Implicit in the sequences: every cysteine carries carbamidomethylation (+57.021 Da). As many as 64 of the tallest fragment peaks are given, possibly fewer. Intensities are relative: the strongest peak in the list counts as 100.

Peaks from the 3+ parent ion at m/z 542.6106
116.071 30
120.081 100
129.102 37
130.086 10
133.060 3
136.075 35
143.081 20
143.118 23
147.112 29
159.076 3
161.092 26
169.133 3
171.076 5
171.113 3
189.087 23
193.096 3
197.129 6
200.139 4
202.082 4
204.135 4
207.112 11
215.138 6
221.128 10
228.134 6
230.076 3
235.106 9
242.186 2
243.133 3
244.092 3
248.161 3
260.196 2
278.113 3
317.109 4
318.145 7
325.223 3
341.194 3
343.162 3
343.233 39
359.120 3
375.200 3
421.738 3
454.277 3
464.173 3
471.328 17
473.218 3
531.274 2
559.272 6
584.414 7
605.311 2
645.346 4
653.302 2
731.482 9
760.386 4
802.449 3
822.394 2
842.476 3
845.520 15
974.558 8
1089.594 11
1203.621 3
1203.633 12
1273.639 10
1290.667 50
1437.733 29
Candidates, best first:
#1 STFSNDENFIKPVK | high, 99%
Chemical formula: C73H112N18O24 | Calculated monoisotopic mass: 1624.8097 Da | Precursor mass error: +0.2 ppm | Bond coverage: 11 of 13 | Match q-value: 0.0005 | From protein: Xylan alpha-1,2-glucuronidase (SAMN05444388_12217, A0A1M5W2L5) | Position in protein: 503-516 | Residues the ladder does not order: S1-T2, P12-V13
Peak identities: immonium F = 120.081, y1-H2O = 129.102, y1-NH3 = 130.086, y1 = 147.112, a2 = 161.092, int. PV-CO = 169.133, b2-H2O = 171.076, b2 = 189.087, int. PV = 197.129, int. SN = 202.082, int. FS-CO = 207.112, int. ND = 230.076, int. FS = 235.106, int. IK = 242.186, int. EN = 244.092, int. SND = 317.109, b3-H2O = 318.145, y3-H2O = 325.223, y3 = 343.233, int. NDE = 359.120, int. NFI = 375.200, int. FSND = 464.173, y4 = 471.328, y5 = 584.414, y6 = 731.482, y7 = 845.520, y8 = 974.558, y9 = 1089.594, y10 = 1203.633, y11-NH3 = 1273.639, y11 = 1290.667, y12 = 1437.733

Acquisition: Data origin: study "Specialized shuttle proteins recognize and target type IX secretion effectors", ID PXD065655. Source species: Flavobacterium johnsoniae. The sample: strain: CJ1827 (streptomycin-resistant derivative of ATCC 17061); material: cell lysate; medium: Casitone Yeast Extract (CYE); extract: anti-GFP co-immunoprecipitation after DSSO cross-linking. Digestion: trypsin. Spectrometer: Q Exactive Plus. Fragments with a clear isotope pattern were recalculated as singly charged ions.